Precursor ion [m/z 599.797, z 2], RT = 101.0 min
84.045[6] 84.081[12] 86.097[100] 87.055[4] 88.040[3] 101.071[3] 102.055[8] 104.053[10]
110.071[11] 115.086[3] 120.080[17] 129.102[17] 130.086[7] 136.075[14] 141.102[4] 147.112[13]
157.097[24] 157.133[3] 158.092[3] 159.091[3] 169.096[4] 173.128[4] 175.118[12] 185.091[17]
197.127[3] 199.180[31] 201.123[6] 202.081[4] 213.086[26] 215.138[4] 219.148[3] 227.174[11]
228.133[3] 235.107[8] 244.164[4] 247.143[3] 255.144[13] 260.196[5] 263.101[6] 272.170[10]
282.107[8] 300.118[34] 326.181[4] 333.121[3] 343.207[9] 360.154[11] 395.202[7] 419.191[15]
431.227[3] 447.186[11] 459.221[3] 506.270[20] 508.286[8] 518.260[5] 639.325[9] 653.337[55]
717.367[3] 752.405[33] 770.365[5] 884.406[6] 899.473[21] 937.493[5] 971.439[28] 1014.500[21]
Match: SPDFVFYAPR
Estimated probability: 99%
Also possible: none
Modified residues: none | Formula: C58H79N13O15 | Monoisotopic mass: 1197.5819 Da | Organism: Sparus aurata | Precursor neutral mass: 1197.579 Da | Order taken from the database: S1-P2
Fragment ions: immonium D = 88.04, immonium F = 120.08, immonium Y = 136.08, AP-CO internal = 141.10, a2 = 157.10, y1-NH3 = 158.09, AP internal = 169.10, y1 = 175.12, b2 = 185.09, PD internal = 213.09, FV-CO internal = 219.15, YA internal = 235.11, FV internal = 247.14, y2-NH3 = 255.14, DF internal = 263.10, y2 = 272.17, b3-H2O = 282.11, b3 = 300.12, y3-NH3 = 326.18, y3 = 343.21, PDF internal = 360.15, a4 = 419.19, b4 = 447.19, PDFV internal = 459.22, y4 = 506.27, y5 = 653.34, y6 = 752.41, y7 = 899.47, y8 = 1014.50
Apparently also in the isolation window: LLSNMMLGYR (2+, m/z 599.31): b2 = 227.17, y3 = 395.20, y4 = 508.29, y5 = 639.33, y6 = 770.37, y7 = 884.41, y8 = 971.44

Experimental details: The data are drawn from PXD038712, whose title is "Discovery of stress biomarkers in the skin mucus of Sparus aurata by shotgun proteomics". The biological source of the sample is Sparus aurata. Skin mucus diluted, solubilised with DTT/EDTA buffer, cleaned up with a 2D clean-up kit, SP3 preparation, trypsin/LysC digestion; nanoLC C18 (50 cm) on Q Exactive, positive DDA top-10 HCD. Recorded for this sample: material: skin mucus; treatment: hypoxia. Cleaved with trypsin. The measurements were made on Q Exactive.